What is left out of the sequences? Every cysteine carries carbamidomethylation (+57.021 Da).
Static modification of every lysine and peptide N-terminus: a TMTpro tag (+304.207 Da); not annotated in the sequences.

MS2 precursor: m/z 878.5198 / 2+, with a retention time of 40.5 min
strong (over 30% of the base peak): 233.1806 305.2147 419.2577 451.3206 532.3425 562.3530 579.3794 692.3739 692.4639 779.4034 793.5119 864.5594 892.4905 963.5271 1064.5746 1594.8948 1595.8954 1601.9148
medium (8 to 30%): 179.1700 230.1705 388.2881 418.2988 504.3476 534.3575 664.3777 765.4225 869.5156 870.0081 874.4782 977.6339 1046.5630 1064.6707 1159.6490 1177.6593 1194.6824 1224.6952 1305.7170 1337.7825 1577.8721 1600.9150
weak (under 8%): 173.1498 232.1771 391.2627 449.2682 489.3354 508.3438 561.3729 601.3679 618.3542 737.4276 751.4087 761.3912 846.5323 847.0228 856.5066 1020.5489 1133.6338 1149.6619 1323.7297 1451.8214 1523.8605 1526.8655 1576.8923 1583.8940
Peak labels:
* 451.32 = y1
* 579.38 = y2
* 692.46 = y3
* 793.51 = y4
* 977.63 = y6
* 1064.67 = y7
* 1224.70 = y8
* 1337.78 = y9
* 419.26 = b1
* 532.34 = b2
* 692.37 = b3
* 779.40 = b4
* 892.49 = b5
* 963.53 = b6
* 1064.57 = b7
* 1177.66 = b8
* 1305.72 = b9
* 561.37 = y2-H2O
* 562.35 = y2-NH3
* 846.53 = y5-H2O
* 761.39 = b4-H2O
* 874.48 = b5-H2O
* 1046.56 = b7-H2O
* 1159.65 = b8-H2O
* 391.26 = a1
* 504.35 = a2
* 664.38 = a3
* 751.41 = a4
* 1149.66 = a8
* 869.52 = prec-H2O++
* 870.01 = prec-NH3++
* 305.21 = whole tag
ID: NICSLATIQK
Probability: 99%
PTMs: only the fixed ones | Mass error: +2.3 ppm | Explained intensity: 62% | Cleavages seen: 9 of 9 | Source protein: WD repeat domain phosphoinositide-interacting protein 2 (WIPI2, Q9Y4P8) | Neutral mass: 1755.025 Da

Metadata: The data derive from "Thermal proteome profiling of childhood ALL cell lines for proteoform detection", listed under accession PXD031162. Organism(s): Homo sapiens. Thermal proteome profiling of 20 childhood B cell precursor acute lymphoblastic leukemia cell lines was used to detect functional proteoform groups from peptide melting curves and to link proteoform thermal stability to drug sensitivity. Each TMTpro 16-plex set combines eight heating temperatures (41–63 °C) of two cell lines and was deeply fractionated by HiRIEF before LC-MS/MS. Sample conditions: material: cells; health: childhood B cell precursor acute lymphoblastic leukemia; extract: soluble protein after heat treatment; fraction: 56. Cleavage enzyme: trypsin. MS/MS on Q Exactive HF, fragmentation by HCD.